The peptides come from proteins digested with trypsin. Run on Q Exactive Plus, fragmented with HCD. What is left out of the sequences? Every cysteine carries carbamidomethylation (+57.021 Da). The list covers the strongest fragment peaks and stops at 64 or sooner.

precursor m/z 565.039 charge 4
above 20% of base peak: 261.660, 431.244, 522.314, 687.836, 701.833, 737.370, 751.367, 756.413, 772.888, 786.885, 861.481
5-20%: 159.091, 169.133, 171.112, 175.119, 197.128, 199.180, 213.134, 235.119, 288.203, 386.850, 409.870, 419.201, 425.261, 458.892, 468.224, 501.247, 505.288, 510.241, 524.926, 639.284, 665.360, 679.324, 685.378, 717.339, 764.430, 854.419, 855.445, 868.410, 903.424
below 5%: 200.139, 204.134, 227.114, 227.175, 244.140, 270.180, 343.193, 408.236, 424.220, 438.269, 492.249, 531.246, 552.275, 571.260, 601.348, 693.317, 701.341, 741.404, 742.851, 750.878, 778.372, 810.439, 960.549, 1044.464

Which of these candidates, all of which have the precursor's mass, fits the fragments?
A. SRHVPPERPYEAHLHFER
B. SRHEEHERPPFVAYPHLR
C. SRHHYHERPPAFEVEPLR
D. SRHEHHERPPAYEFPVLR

Candidate B, SRHEEHERPPFVAYPHLR.

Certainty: 99%
Fragment ions:
int VA: 171.112
y1: 175.119
y3++: 213.134
b2-NH3: 227.114
int PH: 235.119
b2: 244.140
y4++: 261.660
y2: 288.203
y5++: 343.193
b9+++: 386.850
y3-NH3: 408.236
b10+++: 419.201
y3: 425.261
b11+++: 468.224
b12+++: 501.247
y4-NH3: 505.288
b4: 510.241
y4: 522.314
b13+++: 524.926
b8++: 531.246
b9-NH3++: 571.260
b5: 639.284
y5: 685.378
b11-NH3++: 693.317
b11++: 701.833
y12++: 741.404
b12-NH3++: 742.851
b12++: 751.367
y6: 756.413
b13-NH3++: 778.372
b13++: 786.885
b14++: 868.410
b8-NH3: 1044.464